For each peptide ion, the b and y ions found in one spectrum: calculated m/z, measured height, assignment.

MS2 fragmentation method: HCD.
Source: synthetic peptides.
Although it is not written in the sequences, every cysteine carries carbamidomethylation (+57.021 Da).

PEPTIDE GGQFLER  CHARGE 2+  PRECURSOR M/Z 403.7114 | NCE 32
115.050, 420 [b2];
175.119, 699 [y1];
243.109, 160 [b3];
304.162, 380 [y2];
417.246, 739 [y3];
564.314, 999 [y4];
692.373, 90 [y5]

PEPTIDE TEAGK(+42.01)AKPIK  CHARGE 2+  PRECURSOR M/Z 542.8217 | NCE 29
147.113, 250 [y1];
231.098, 789 [b2];
260.197, 40 [y2];
302.135, 150 [b3];
357.250, 340 [y3];
359.156, 30 [b4];
363.747, 20 [y6 2+];
392.258, 70 [y7 2+];
427.777, 769 [y8 2+];
485.345, 110 [y4];
492.298, 180 [y9 2+];
529.262, 60 [b5];
556.382, 190 [y5];
600.299, 70 [b6];
726.487, 80 [y6];
728.394, 60 [b7];
783.509, 430 [y7];
825.446, 20 [b8];
854.546, 999 [y8];
938.531, 130 [b9];
983.588, 30 [y9]

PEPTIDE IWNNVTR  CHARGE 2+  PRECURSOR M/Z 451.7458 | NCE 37
175.119, 410 [y1];
276.167, 100 [y2];
300.171, 70 [b2];
375.235, 90 [y3];
489.278, 160 [y4];
528.257, 10 [b4];
603.321, 999 [y5];
789.400, 579 [y6]

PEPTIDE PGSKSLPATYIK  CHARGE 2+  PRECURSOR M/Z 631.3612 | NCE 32
147.113, 605 [y1];
155.081, 242 [b2];
242.114, 303 [b3];
260.197, 363 [y2];
370.208, 303 [b4];
420.235, 151 [b9 2+];
423.260, 182 [y3];
457.241, 121 [b5];
501.766, 151 [b10 2+];
524.308, 182 [y4];
554.324, 61 [y10 2+];
570.325, 303 [b6];
582.835, 182 [y11 2+];
692.398, 999 [y6];
738.414, 61 [b8];
805.482, 212 [y7];
839.462, 272 [b9];
892.514, 696 [y8];
1002.525, 394 [b10];
1020.609, 61 [y9];
1107.641, 30 [y10];
1115.609, 121 [b11];
1164.662, 151 [y11]

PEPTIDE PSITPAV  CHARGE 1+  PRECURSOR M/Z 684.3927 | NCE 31
185.092, 300 [b2];
189.123, 40 [y2];
286.176, 999 [y3];
298.176, 470 [b3];
387.224, 340 [y4];
399.224, 689 [b4];
496.277, 60 [b5];
567.314, 70 [b6]

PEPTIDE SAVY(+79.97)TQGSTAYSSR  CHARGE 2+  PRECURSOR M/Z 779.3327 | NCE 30
159.076, 230 [b2];
175.119, 60 [y1];
258.145, 310 [b3];
262.151, 70 [y2];
349.183, 300 [y3];
501.174, 270 [b4];
512.246, 250 [y4];
583.283, 190 [y5];
602.222, 50 [b5];
684.331, 220 [y6];
700.298, 100 [y12 2+];
730.281, 30 [b6];
771.363, 260 [y7];
787.302, 30 [b7];
828.385, 999 [y8];
956.443, 559 [y9];
1057.491, 979 [y10];
1300.521, 569 [y11];
1399.589, 50 [y12]

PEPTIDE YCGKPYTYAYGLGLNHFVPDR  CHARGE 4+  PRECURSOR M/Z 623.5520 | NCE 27
175.119, 150 [y1];
324.101, 130 [b2];
385.701, 40 [y6 2+];
387.199, 280 [y3];
463.242, 90 [y12 3+];
486.267, 140 [y4];
499.264, 30 [y8 2+];
509.218, 50 [b4];
517.226, 110 [b8 2+];
527.775, 260 [y9 2+];
552.745, 140 [b9 2+];
584.317, 200 [y10 2+];
612.828, 999 [y11 2+];
633.336, 130 [y5];
661.664, 160 [y17 3+];
694.359, 769 [y12 2+];
723.369, 290 [y19 3+];
729.878, 539 [y13 2+];
770.394, 60 [y6];
776.713, 310 [y20 3+];
811.410, 210 [y14 2+];
861.934, 70 [y15 2+];
870.381, 140 [b7];
884.437, 90 [y7];
991.992, 150 [y17 2+];
1033.445, 80 [b8];
1054.543, 60 [y9];
1104.482, 150 [b9]

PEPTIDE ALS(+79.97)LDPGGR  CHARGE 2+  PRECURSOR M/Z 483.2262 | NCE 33
175.119, 20 [y1];
185.128, 60 [b2];
193.611, 30 [y4 2+];
289.162, 20 [y3];
352.127, 30 [b3];
386.215, 999 [y4];
501.242, 130 [y5];
614.326, 50 [y6];
781.324, 60 [y7]

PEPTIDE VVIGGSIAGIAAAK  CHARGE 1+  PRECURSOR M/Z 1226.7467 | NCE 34
147.113, 100 [y1];
199.144, 310 [b2];
218.150, 240 [y2];
289.187, 250 [y3];
312.228, 140 [b3];
360.224, 859 [y4];
369.250, 120 [b4];
426.271, 180 [b5];
473.308, 350 [y5];
513.303, 629 [b6];
530.330, 999 [y6];
601.367, 889 [y7];
626.387, 250 [b7];
697.424, 240 [b8];
714.451, 250 [y8];
754.446, 689 [b9];
801.483, 170 [y9];
858.504, 140 [y10];
867.530, 210 [b10];
915.526, 410 [y11];
938.567, 160 [b11];
1009.604, 80 [b12];
1028.610, 350 [y12]

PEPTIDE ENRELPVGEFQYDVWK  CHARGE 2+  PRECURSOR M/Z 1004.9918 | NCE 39
147.113, 410 [y1];
333.192, 500 [y2];
400.194, 200 [b3];
432.261, 100 [y3];
512.757, 100 [b9 2+];
529.237, 270 [b4];
547.287, 180 [y4];
642.321, 490 [b5];
710.351, 50 [y5];
838.442, 250 [b7];
895.463, 170 [b8];
940.471, 80 [y15 2+];
1024.506, 699 [b9];
1171.574, 280 [b10];
1299.633, 180 [b11];
1577.723, 999 [b13]

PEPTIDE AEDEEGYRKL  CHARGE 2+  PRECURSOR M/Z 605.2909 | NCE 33
132.102, 20 [y1];
201.087, 719 [b2];
260.197, 90 [y2];
316.114, 470 [b3];
318.695, 20 [y5 2+];
383.216, 60 [y6 2+];
416.298, 150 [y3];
445.157, 110 [b4];
447.738, 160 [y7 2+];
505.251, 430 [y8 2+];
539.744, 30 [b9 2+];
569.772, 240 [y9 2+];
574.199, 20 [b5];
579.361, 140 [y4];
636.383, 999 [y5];
765.425, 649 [y6];
894.468, 400 [y7];
950.385, 40 [b8];
1009.495, 869 [y8];
1078.480, 20 [b9];
1138.537, 50 [y9]

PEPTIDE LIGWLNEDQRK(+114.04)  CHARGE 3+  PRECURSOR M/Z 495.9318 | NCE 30
227.175, 360 [b2];
261.156, 110 [y1];
284.197, 70 [b3];
395.196, 20 [y5 2+];
417.257, 90 [y2];
452.218, 60 [y6 2+];
470.276, 70 [b4];
508.760, 260 [y7 2+];
545.315, 390 [y3];
583.360, 30 [b5];
601.799, 170 [y8 2+];
630.310, 180 [y9 2+];
660.342, 350 [y4];
686.852, 120 [y10 2+];
789.385, 430 [y5];
903.428, 999 [y6];
1016.512, 400 [y7]

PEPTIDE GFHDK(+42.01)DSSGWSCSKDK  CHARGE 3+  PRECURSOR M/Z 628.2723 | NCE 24
147.113, 88 [y1];
262.140, 53 [y2];
314.148, 35 [b5 2+];
342.156, 88 [b3];
362.668, 298 [y6 2+];
371.661, 35 [b6 2+];
455.708, 245 [y7 2+];
477.267, 88 [y4];
484.219, 245 [y8 2+];
527.735, 158 [y9 2+];
571.251, 473 [y10 2+];
580.244, 210 [b10 2+];
637.297, 298 [y5];
713.817, 140 [y12 2+];
724.329, 999 [y6];
742.315, 333 [b6];
771.330, 456 [y13 2+];
811.339, 70 [b14 2+];
829.348, 175 [b7];
839.860, 456 [y14 2+];
868.852, 544 [b15 2+];
910.409, 175 [y7];
916.380, 158 [b8];
967.430, 193 [y8];
973.401, 491 [b9]

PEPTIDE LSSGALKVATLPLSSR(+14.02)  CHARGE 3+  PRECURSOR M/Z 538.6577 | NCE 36
189.135, 80 [y1];
201.123, 110 [b2];
276.167, 20 [y2];
287.171, 320 [y5 2+];
363.199, 250 [y3];
416.214, 60 [b5];
476.283, 250 [y4];
529.298, 30 [b6];
543.338, 40 [y10 2+];
573.336, 999 [y5];
657.393, 40 [b7];
686.420, 70 [y6];
707.425, 30 [y14 2+];
750.941, 60 [y15 2+];
756.461, 40 [b8];
787.467, 140 [y7];
827.499, 30 [b9];
858.504, 270 [y8];
928.546, 70 [b10];
957.573, 240 [y9];
1085.668, 80 [y10]